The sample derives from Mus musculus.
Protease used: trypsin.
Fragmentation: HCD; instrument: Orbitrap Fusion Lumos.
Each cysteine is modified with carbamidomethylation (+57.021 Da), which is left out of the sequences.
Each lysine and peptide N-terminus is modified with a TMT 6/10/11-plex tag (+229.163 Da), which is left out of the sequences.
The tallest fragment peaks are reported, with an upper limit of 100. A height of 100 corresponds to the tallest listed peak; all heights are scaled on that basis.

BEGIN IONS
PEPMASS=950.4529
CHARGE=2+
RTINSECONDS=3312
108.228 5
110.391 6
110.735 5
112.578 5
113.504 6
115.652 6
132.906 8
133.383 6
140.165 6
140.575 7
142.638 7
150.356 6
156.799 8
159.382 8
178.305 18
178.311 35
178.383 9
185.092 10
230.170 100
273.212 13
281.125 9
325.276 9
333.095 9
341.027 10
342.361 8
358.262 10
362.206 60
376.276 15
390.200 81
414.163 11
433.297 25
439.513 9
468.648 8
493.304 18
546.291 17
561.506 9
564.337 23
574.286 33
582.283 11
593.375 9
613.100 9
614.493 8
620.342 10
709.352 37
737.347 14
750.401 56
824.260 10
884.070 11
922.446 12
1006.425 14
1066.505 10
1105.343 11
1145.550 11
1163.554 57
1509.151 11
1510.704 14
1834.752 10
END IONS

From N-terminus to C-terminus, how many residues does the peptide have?
It contains 14 residues.

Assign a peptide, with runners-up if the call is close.
CPSYPGSGDGEMGK (confidence 0.99)

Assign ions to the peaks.
internal PS 185.092; cleaved tag 230.170; y1-H2O+ 358.262; a1+ 362.206; y1+ 376.276; b1+ 390.200; internal PGSGD 414.163; y2+ 433.297; a3+ 546.291; y3+ 564.337; b3+ 574.286; y10++ 582.283; a4+ 709.352; b4+ 737.347; y5+ 750.401; y7+ 922.446; y9+ 1066.505; y10-H2O+ 1145.550; y10+ 1163.554; y13+ 1510.704

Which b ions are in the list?
b1, b3 and b4.

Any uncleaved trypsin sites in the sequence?
No.

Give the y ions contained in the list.
y1, y2, y3, y5, y7, y9, y10 and y13.